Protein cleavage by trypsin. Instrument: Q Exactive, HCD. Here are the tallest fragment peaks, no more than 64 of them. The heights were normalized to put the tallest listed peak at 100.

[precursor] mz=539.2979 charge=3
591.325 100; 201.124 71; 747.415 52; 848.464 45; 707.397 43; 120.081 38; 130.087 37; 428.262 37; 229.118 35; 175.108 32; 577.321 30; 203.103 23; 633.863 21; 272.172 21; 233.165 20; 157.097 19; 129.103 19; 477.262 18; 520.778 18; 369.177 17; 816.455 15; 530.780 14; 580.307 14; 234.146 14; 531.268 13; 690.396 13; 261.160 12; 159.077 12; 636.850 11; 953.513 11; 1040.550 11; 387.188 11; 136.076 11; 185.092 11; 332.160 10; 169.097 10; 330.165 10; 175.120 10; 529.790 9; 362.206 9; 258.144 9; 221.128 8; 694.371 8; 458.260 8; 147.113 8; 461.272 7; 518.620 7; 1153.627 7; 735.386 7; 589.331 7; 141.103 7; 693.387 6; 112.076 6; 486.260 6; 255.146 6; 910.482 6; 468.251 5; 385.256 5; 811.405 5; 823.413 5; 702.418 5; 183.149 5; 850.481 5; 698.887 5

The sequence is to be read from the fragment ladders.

With a charge of 3+, the precursor at m/z 539.2979 amounts to 1614.872 Da as a neutral molecule.

Reading from the C-terminal end, the y series starts at water plus a proton (19.018):
y1 147.113: +128.095 = K
y2 234.146: +87.033 = S
y3 362.206: +128.060 = Q
y4 461.272: +99.066 = V
y5 589.331: +128.059 = Q
y6 702.418: +113.087 = L/I
y7 816.455: +114.037 = N
y8 953.513: +137.058 = H
y9 1040.550: +87.037 = S
y10 1153.627: +113.077 = L/I
Taking the last y ion from MH+ leaves 462.25 = a gap that this step does not resolve

That gives <gap 462.25>LSHNLQVQSK; these steps do not settle the rest. Any L could be I.

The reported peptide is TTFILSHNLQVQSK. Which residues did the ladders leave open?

- TTFI: calculated 462.248, observed 462.25
Its calculated mass is 1614.873 Da, and the precursor gives 1614.872.

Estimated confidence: 0.99
Fragment annotation:
120.081: imm F
129.103: y1-H2O
130.087: y1-NH3
147.113: y1
175.108: a2
185.092: b2-H2O
203.103: b2
234.146: y2
332.160: b3-H2O
362.206: y3
461.272: y4
477.262: y8²⁺
520.778: y9²⁺
577.321: y10²⁺
589.331: y5
633.863: y11²⁺
698.887: y12-NH3²⁺
702.418: y6
707.397: y12²⁺
735.386: b13²⁺
816.455: y7
953.513: y8
1040.550: y9
1153.627: y10